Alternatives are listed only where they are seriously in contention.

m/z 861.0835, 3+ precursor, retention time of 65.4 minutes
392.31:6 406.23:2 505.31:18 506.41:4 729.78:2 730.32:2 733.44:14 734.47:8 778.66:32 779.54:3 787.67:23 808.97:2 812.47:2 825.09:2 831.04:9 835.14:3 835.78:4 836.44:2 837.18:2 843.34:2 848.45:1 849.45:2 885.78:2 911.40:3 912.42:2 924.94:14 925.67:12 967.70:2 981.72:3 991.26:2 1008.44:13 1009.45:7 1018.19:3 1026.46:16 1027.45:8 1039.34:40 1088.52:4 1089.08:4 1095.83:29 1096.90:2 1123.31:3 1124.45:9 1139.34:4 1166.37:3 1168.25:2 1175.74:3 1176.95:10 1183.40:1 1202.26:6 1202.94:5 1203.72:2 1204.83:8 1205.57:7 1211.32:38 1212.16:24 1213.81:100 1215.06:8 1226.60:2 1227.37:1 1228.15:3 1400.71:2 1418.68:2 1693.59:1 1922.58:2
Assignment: (+304.21)-SPC(+57.02)YVDK(+304.21)DC(+57.02)DLDVAC(+57.02)R - 99%
Modifications: a TMTpro tag on the N-terminus, carbamidomethylation on C3, a TMTpro tag on K7, carbamidomethylation on C9 and carbamidomethylation on C15 | Formula: C95[13C]14H175N25[15N]4O36S3 | Precursor mass error: +0.7 ppm | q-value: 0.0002 | From protein: Aldehyde dehydrogenase, dimeric NADP-preferring (Aldh3a1, P47739) | Protein's organism: Mus musculus | Measured neutral mass: 2580.229 Da | Order not shown by the fragments: P2-Y4, K7-D8, C15-R16
Labelled peaks:
392.31  b(1)
406.23  y(3)
505.31  y(4)
506.41  y(4) isotope
733.44  y(6)
734.47  y(6) isotope
778.66  y(10)++
787.67  b(8)++
812.47  b(4)
848.45  y(7)
911.40  b(5)
912.42  b(5) isotope
924.94  b(10)++
981.72  b(11)++
1008.44  y(8)
1009.45  y(8) isotope
1026.46  b(6)
1027.45  b(6) isotope
1039.34  b(12)++
1088.52  b(13)++
1095.83  y(15)++
1124.45  b(14)++

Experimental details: Biological source: Mus musculus. Digest: trypsin. MS2 spectra: CID, acquired on Orbitrap Eclipse. The fragment scans are low resolution (about ±0.5 m/z).